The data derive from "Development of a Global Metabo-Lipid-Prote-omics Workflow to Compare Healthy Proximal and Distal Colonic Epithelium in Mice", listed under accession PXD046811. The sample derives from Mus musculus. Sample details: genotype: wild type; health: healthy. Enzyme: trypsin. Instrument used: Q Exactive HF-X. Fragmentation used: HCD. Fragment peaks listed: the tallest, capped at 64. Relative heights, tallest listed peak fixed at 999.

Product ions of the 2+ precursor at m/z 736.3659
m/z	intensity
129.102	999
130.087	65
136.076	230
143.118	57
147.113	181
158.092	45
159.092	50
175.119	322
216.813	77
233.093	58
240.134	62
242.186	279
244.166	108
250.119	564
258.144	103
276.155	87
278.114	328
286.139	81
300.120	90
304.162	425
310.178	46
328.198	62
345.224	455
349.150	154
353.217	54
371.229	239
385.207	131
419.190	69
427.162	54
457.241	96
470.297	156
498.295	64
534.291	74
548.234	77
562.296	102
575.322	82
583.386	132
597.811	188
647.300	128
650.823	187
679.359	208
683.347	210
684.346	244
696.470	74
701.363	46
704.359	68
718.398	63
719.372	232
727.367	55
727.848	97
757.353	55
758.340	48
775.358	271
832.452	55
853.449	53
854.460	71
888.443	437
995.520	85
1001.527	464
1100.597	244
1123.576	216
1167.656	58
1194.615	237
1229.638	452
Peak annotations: 147.113 y(1)+ +K; 276.155 y(2)+ +E; 575.322 y(4)+ +WL; 704.359 y(5)+ +E; 832.452 y(6)+ +K; 995.520 y(7)+ +Y; 1123.576 y(9)+ +GA; 562.296 y(9)++; 1194.615 y(10)+ +A; 597.811 y(10)++; 278.114 b(2)+ +NY; 349.150 b(3)+ +A; 129.102 y(1)-H2O+; 130.087 y(1)-NH3+; 258.144 y(2)-H2O+; 371.229 y(3)-H2O+; 250.119 a(2)+; 727.848 p-NH3++; 136.076 imm(Y); 159.092 imm(W)
Best hit: NYAGAYKEWLEK, probability 99%
PTMs: none; Theoretical neutral mass: 1470.7143 Da; Precursor error: +2.0 ppm; Explained intensity: 38%; Protein: Thiosulfate sulfurtransferase (rhodanese)-like domain containing 1 (Tstd1, E9PY03); Protein positions: 120-131; Organism: Mus musculus; Residues the ladder does not order: N1-Y2, G4-A5, W9-L10
Likely co-fragmented peptide: LKEVLLQVEDER (2+), giving 175.119 y(1)+; 242.186 b(2)+; 304.162 y(2)+; 419.190 y(3)+; 470.297 b(4)+; 548.234 y(4)+; 647.300 y(5)+; 696.470 b(6)+; 775.358 y(6)+; 888.443 y(7)+; 1001.527 y(8)+; 1100.597 y(9)+; 1167.656 b(10)+; 1229.638 y(10)+